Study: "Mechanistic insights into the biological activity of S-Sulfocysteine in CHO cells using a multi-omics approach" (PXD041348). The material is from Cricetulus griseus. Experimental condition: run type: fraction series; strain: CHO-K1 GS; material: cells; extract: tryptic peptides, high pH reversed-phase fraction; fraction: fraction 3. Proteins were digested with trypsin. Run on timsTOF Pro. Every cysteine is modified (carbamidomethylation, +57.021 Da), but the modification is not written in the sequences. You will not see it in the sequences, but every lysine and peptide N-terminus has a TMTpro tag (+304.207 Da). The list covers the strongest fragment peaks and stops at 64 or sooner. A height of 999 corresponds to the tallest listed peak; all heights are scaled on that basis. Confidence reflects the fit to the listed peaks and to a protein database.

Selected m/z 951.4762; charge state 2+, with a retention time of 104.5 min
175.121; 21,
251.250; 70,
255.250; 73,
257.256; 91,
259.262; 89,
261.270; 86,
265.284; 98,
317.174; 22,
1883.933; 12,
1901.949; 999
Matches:
1. LVASQYGWSGNMER (confidence 60%)
Assignments: {"y1 +R": 175.121, "precursor": 1901.949}